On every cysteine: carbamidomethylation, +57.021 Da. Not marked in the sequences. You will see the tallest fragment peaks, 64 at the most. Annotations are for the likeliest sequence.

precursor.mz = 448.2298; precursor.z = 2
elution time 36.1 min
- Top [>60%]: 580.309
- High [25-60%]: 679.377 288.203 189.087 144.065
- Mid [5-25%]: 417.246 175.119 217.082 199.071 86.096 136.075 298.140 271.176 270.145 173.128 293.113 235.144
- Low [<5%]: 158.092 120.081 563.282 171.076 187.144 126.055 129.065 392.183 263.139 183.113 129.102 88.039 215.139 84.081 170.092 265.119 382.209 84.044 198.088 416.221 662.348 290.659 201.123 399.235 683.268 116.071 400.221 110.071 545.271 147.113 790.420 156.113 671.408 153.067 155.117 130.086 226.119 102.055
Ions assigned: y1 +R at 175.119; y2 +L at 288.203; y3 +E at 417.246; y4 +Y at 580.309; y4++ at 290.659; y5 +V at 679.377; b2 +DT at 217.082; y1-NH3 at 158.092; y2-NH3 at 271.176; y3-H2O at 399.235; y3-NH3 at 400.221; y4-NH3 at 563.282; y5-NH3 at 662.348; b2-H2O at 199.071; b3-H2O at 298.140; a1 at 88.039; a2 at 189.087; internal TV-CO at 173.128; internal TV-H2O at 183.113; internal TV at 201.123; internal VY-CO at 235.144; internal VY at 263.139; internal YE-CO at 265.119; internal YE at 293.113; internal VYE at 392.183; Imm-E-H2O at 84.044; Imm-L/I at 86.096; Imm-E at 102.055; Imm-Y at 136.075
Candidate: DTVYELR
How sure: confident, 99%
Modified residues: none
Chemical formula: C39H62N10O14
Calculated mass: 894.4447 Da
Precursor mass error: +0.4 ppm
Share of listed intensity explained: 82%
Bond coverage: 5 of 6
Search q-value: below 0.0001
From protein: Large ribosomal subunit protein eL22 (TGRH88_031200, A0A7J6K8Z6)
Precursor neutral mass: 894.445 Da
Residues the ladder does not order: D1-T2

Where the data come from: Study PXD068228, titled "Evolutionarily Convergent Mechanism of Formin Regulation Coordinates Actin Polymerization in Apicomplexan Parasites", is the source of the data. Sample species: Toxoplasma gondii ME49. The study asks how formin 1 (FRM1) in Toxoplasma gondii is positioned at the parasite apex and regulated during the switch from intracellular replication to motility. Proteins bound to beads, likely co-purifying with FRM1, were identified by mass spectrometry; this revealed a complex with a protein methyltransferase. The proteins had been digested by trypsin. Instrument used: Orbitrap Eclipse.